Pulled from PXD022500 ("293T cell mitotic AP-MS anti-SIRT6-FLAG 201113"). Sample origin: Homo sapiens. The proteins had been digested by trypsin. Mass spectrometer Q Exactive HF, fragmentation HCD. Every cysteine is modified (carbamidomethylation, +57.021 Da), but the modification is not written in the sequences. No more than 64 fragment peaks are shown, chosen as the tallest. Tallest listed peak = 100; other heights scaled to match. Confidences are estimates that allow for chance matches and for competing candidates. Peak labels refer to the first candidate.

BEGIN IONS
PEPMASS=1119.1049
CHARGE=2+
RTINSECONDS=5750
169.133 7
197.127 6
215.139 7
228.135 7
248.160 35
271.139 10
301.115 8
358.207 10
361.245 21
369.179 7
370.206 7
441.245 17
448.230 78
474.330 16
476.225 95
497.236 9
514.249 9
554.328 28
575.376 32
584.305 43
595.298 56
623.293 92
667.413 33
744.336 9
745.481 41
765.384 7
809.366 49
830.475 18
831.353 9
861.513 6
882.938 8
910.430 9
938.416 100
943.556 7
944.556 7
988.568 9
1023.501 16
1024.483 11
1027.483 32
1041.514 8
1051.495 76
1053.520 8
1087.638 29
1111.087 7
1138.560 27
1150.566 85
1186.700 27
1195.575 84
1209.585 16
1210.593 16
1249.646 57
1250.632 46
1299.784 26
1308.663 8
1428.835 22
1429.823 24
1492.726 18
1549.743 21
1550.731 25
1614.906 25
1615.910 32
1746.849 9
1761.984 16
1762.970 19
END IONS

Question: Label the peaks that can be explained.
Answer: 197.13 [a2] | 215.14 [internal IT] | 228.14 [internal LN] | 248.16 [y2] | 301.12 [internal QDG] | 361.25 [y3] | 448.23 [a4] | 474.33 [y4] | 476.23 [b4] | 575.38 [y5] | 595.30 [a5] | 623.29 [b5] | 745.48 [y7] | 809.37 [b6] | 938.42 [b7] | 988.57 [y9] | 1023.50 [a8] | 1051.50 [b8] | 1087.64 [y10] | 1150.57 [b9] | 1186.70 [y11] | 1249.65 [b10] | 1299.78 [y12] | 1428.84 [y13] | 1492.73 [b12] | 1549.74 [b13] | 1614.91 [y14] | 1615.91 [y14 iso1] | 1746.85 [b15-NH3] | 1761.98 [y15]

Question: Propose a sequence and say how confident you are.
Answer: [Gln->pyro-Glu]-QLNHFWEIVVQDGITLITK (0.99)

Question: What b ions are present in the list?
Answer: b4, b5, b6, b7, b8, b9, b10, b12 and b13.

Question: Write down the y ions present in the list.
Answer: y2, y3, y4, y5, y7, y9, y10, y11, y12, y13, y14 and y15.

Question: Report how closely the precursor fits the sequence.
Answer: The computed m/z is 1119.1019; the error is therefore +2.7 ppm.